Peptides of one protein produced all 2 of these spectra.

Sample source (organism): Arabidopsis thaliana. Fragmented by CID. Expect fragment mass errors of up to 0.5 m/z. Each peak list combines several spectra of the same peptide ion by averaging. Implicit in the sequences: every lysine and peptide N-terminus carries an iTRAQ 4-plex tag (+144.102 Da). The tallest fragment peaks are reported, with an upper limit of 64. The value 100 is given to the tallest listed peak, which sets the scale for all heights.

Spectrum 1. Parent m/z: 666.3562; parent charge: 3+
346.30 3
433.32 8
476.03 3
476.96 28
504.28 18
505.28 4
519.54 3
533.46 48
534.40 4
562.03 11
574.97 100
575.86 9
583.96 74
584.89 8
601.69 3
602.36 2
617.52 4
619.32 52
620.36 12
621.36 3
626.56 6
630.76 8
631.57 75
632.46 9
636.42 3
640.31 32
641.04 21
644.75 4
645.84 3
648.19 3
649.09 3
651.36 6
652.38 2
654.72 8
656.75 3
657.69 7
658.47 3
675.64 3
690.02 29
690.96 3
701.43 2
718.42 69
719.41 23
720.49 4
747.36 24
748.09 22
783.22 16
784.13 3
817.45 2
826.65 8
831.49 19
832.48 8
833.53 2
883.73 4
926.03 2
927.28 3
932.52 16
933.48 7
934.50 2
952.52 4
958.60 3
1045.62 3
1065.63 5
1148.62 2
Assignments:
346.30: y3 +NGR
433.32: y4 +S
504.28: y5 +A
619.32: y6 +D
718.42: y7 +V
831.49: y8 +I
932.52: y9 +T
1045.62: y10 +I
952.52: b6
476.96: b6^2
1065.63: b7 +I
533.46: b7^2
583.96: b8^2 +T
640.31: b9^2 +I
690.02: b10^2 +V
747.36: b11^2 +D
783.22: b12^2 +A
826.65: b13^2 +S
1148.62: b8-18
574.97: b8-18^2
631.57: b9-18^2
505.28: y5+i
620.36: y6+i
719.41: y7+i
832.48: y8+i
933.48: y9+i
Peptide candidates:
* EKGGYEITIVDASNGR 0.99

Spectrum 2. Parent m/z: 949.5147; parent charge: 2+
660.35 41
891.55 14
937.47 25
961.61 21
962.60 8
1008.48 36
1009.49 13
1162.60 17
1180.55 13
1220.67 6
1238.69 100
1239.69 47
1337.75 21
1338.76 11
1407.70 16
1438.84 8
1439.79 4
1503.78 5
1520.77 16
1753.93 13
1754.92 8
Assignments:
961.61: y9
1238.69: y11 +YN
1337.75: y12 +V
1438.84: y13 +T
660.35: b5
937.47: b7 +YN
1008.48: b8 +A
1180.55: b10 +TA
1407.70: b13 +GGI
1520.77: b14 +I
1162.60: b10-18
1503.78: b14-17
962.60: y9+i
1009.49: b8+i
1239.69: y11+i
1338.76: y12+i
1439.79: y13+i
Peptide candidates:
* SNNTVYNATAGGIISK 0.99

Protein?
Cytochrome f (petA, P56771).

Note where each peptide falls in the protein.
SNNTVYNATAGGIISK (201-216), EKGGYEITIVDASNGR (221-236).

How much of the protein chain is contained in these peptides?
10% of the sequence (32 out of 320 residues).